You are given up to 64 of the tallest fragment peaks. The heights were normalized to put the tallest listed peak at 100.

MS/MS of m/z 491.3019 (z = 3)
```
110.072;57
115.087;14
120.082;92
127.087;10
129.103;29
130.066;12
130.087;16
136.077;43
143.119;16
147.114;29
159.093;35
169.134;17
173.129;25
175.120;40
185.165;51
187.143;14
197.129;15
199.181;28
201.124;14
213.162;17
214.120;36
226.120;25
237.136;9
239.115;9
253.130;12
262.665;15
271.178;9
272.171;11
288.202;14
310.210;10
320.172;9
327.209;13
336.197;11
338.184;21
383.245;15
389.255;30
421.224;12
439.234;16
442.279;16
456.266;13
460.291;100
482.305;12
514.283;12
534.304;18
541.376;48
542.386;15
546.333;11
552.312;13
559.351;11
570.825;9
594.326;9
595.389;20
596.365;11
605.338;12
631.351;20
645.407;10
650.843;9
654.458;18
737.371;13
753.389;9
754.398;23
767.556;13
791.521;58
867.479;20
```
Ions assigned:
m/z 110.072: imm. H
m/z 129.103: y1-H2O
m/z 130.087: y1-NH3
m/z 147.114: y1
m/z 159.093: imm. W
m/z 185.165: a2
m/z 213.162: b2
m/z 383.245: y3
m/z 456.266: b4
m/z 460.291: y8 2+
m/z 482.305: y4
m/z 595.389: y5
m/z 605.338: b11-NH3 2+
m/z 791.521: y7
Interpretation: VLWGPQPVLVHVK - 99%
PTMs: none; Molecular formula: C72H114N18O15; Monoisotopic mass: 1470.8711 Da; Matched intensity: 34%; Neutral mass: 1470.884 Da; Order taken from the database: V1-L2, W3-G4, P7-V8, H11-V12

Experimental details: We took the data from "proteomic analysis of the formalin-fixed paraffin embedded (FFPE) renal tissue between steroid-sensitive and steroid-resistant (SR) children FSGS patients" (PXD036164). The biological source of the sample is Homo sapiens. Experimental condition: material: kidney biopsy, formalin-fixed paraffin-embedded; clinical group: focal segmental glomerulosclerosis (children). The sample was digested using trypsin. Fragmentation was carried out by HCD, with Q Exactive HF as the instrument.